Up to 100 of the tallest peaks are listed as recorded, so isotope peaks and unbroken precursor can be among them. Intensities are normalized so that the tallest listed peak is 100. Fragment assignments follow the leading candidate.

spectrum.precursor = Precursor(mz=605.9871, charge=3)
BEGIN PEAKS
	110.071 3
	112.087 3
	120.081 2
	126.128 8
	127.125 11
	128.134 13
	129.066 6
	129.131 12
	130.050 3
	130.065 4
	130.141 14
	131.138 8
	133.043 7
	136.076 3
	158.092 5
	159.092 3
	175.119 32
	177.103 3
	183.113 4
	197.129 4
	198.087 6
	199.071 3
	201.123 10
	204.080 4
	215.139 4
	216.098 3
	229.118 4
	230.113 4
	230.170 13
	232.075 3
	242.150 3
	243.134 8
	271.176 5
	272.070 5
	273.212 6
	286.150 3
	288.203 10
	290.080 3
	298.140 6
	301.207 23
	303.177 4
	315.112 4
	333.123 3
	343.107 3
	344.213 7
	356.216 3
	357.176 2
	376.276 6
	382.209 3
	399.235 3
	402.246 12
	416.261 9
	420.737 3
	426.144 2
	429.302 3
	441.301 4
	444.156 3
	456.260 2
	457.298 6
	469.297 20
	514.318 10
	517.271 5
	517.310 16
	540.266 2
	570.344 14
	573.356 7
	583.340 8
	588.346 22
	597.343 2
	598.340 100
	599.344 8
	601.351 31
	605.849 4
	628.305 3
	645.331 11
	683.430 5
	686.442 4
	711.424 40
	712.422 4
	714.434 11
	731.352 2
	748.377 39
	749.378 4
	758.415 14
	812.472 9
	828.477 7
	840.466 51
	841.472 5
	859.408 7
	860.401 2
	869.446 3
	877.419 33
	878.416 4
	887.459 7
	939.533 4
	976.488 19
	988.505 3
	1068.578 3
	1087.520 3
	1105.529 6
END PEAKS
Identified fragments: 175.119 is y1 +R, 288.203 is y2 +L, 416.261 is y3 +Q, 517.310 is y4 +T, 588.346 is y5 +A, 748.377 is y6 +C[Carbamidomethyl], 877.419 is y7 +E, 976.488 is y8 +V, 1105.529 is y9 +E, 301.207 is b1 +[TMT6plex]-A, 469.297 is b3 +PA, 598.340 is b4 +E, 711.424 is b5 +L, 840.466 is b6 +E, 939.533 is b7 +V, 1068.578 is b8 +E, 158.092 is y1-NH3, 271.176 is y2-NH3, 399.235 is y3-NH3, 731.352 is y6-NH3, 859.408 is y7-H2O, 860.401 is y7-NH3, 1087.520 is y9-H2O, 273.212 is a1, 441.301 is a3, 570.344 is a4, 683.430 is a5, 812.472 is a6, 201.123 is internal EV-CO, 204.080 is internal C[Carbamidomethyl]A-CO, 215.139 is internal EL-CO, 229.118 is internal EV, 230.113 is internal TQ, 232.075 is internal C[Carbamidomethyl]A, 242.150 is internal QL, 243.134 is internal EL, 272.070 is internal EC[Carbamidomethyl]-H2O, 290.080 is internal EC[Carbamidomethyl], 298.140 is internal PAE, 315.112 is internal C[Carbamidomethyl]AT-H2O, 333.123 is internal C[Carbamidomethyl]AT, 540.266 is internal PAELE, 112.087 is Imm-R-NH3, 133.043 is Imm-C(cam), 230.170 is cleaved tag, 126.128 is reporter, 127.125 is reporter, 128.134 is reporter, 129.131 is reporter, 130.141 is reporter, 131.138 is reporter, 599.344 is b4 iso1, 712.422 is b5 iso1, 749.378 is y6 iso1, 841.472 is b6 iso1, 878.416 is y7 iso1
Interpretation: [TMT6plex]-APAELEVEC[Carbamidomethyl]ATQLR
How sure: near certain
Explained intensity: 74%; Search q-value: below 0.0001

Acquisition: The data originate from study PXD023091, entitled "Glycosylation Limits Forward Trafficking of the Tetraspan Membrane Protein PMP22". The sample material stems from Homo sapiens. Recorded for this sample: strain: HEK293; material: cell lysate; treatment: anti-myc co-immunoprecipitation (PMP22 bait); extract: anti-myc immunoprecipitate; method: TMT 6-plex, MudPIT LC-MS/MS. Digested with trypsin. The method of fragmentation was HCD.